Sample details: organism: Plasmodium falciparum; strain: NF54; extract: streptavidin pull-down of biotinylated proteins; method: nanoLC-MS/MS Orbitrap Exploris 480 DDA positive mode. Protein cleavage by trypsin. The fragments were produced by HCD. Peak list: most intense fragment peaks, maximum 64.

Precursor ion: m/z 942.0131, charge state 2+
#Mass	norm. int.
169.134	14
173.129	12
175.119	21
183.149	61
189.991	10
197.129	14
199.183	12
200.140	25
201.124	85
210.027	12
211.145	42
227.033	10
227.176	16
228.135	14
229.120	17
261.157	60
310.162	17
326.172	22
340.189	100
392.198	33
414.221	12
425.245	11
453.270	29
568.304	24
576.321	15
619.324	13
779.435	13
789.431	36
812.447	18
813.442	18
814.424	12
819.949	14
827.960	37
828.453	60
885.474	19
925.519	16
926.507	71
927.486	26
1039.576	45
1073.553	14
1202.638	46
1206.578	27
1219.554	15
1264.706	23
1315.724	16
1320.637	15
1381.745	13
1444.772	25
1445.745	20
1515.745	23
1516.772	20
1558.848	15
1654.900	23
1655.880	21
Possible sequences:
1. DIPIEIYLHAVNIMNK, 99%
PTMs: none | Calculated monoisotopic mass: 1882.0023 Da | Bonds covered: 10 of 15
Fragment ions: [(201.124, "a2"), (229.120, "b2"), (261.157, "y2"), (326.172, "b3"), (340.189, "int PIE"), (392.198, "y3"), (453.270, "int IPIE"), (568.304, "b5"), (619.324, "y5"), (779.435, "y13²⁺"), (789.431, "y7"), (827.960, "y14²⁺"), (1039.576, "y9"), (1202.638, "y10"), (1264.706, "b11"), (1315.724, "y11"), (1444.772, "y12"), (1654.900, "y14")]